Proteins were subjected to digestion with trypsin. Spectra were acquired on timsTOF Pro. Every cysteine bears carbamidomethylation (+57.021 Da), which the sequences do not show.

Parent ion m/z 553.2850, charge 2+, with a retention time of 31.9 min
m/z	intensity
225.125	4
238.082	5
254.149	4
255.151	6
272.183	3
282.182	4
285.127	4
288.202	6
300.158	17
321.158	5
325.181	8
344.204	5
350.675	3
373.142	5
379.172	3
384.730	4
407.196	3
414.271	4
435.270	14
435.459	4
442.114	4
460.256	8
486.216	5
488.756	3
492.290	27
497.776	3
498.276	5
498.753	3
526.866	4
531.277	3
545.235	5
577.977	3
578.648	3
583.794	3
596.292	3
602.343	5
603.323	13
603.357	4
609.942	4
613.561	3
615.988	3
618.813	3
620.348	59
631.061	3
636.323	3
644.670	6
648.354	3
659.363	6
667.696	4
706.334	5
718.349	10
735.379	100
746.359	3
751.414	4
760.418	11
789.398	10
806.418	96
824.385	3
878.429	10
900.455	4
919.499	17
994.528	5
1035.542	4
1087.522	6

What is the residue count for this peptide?
The peptide is 10 residues long.

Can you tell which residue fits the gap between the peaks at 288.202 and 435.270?
Observed 147.068, residue mass 147.068, matched to phenylalanine (F).

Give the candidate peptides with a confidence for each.
ADLADQGFIR
Match probability: 0.99

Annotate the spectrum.
y2	288.202
b3	300.158
y3	435.270
y8^2+	460.256
b5	486.216
y4	492.290
y5-NH3	603.323
y5	620.348
y6-NH3	718.349
y6	735.379
y7-NH3	789.398
y7	806.418
y8	919.499

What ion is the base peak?
m/z 735.379 is labelled y6, which refers to the last 6 residues (DQGFIR), charge 1+.